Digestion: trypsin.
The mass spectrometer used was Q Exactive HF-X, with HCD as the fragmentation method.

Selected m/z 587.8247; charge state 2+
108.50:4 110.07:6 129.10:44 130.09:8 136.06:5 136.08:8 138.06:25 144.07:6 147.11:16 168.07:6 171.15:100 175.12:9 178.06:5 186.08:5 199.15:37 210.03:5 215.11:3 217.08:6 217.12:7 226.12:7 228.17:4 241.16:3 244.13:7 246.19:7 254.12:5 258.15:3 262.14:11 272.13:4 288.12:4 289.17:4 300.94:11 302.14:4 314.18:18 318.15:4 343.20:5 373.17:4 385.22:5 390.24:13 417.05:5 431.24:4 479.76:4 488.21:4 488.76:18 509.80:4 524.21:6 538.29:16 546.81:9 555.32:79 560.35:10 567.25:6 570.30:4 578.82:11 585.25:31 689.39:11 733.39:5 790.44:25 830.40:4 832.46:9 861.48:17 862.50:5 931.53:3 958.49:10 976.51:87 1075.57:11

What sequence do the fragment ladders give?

Precursor m/z 587.8247 at 2+ works out to 1173.635 Da neutral mass.

y series, read from the C-terminus, starting from water plus a proton (19.018):
y1 147.11: +128.09 = K
y2 262.14: +115.03 = D
y3 390.24: +128.10 = K
y5 560.35: +170.11 = a mass that would fit A + V, or G + L/I
y6 689.39: +129.04 = E
y7 790.44: +101.05 = T
y8 861.48: +71.04 = A
y9 976.51: +115.03 = D
y10 1075.57: +99.06 = V
MH+ minus the last y ion: 99.07 = V

b fragments, read from the N-terminus, starting with one proton (1.007):
b2 199.15: +198.14 = possibly V + V
b3 314.18: +115.03 = D
b4 385.22: +71.04 = A

Partial sequence: VVDATE[gap 170.11]KDK.

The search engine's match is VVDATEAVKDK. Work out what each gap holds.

Gap 170.11 -> AV (170.106)
Total: 1173.624 Da calculated, 1173.635 Da from the precursor.

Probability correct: 0.99
Fragment ions:
171.15 → a2
976.51 → y9
129.10 → y1-H2O
199.15 → b2
790.44 → y7
488.76 → y9++
314.18 → b3
861.48 → y8
538.29 → y10++
147.11 → y1
390.24 → y3
262.14 → y2
689.39 → y6
578.82 → precursor-H2O++
1075.57 → y10
958.49 → y9-H2O
560.35 → y5
130.09 → y1-NH3
244.13 → y2-H2O
385.22 → b4
343.20 → int VKD
302.14 → int ATE
288.12 → int DAT
431.24 → y8++
373.17 → int ATEA
228.17 → int VK
479.76 → y9-H2O++
215.11 → int VD